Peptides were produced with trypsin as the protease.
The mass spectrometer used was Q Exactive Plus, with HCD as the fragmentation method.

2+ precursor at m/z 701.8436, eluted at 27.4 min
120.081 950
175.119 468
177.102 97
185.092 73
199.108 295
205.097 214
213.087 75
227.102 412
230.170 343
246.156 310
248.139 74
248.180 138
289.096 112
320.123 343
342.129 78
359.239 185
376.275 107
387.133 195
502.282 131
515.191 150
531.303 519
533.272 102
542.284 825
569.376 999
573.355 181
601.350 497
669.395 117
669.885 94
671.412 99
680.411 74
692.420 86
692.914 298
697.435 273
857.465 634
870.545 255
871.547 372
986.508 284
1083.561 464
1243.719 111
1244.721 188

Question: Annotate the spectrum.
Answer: {"175.119": "y1+ +R", "246.156": "y2+ +A", "359.239": "y3+ +L", "569.376": "y5+ +PL", "697.435": "y6+ +Q", "857.465": "y7+ +C[+57.0215]", "986.508": "y8+ +E", "1083.561": "y9+ +P", "542.284": "y9++", "205.097": "b2+ +FG", "320.123": "b3+ +D", "680.411": "y6-NH3+", "177.102": "a2+", "185.092": "internal DP-CO", "199.108": "internal PE-CO", "213.087": "internal DP", "227.102": "internal PE", "289.096": "internal C[+57.0215]Q", "342.129": "internal DPE", "387.133": "internal PEC[+57.0215]", "515.191": "internal PEC[+57.0215]Q", "120.081": "imm. F"}

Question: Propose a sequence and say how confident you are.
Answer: FGDPEC[+57.0215]QPLLAR (firm)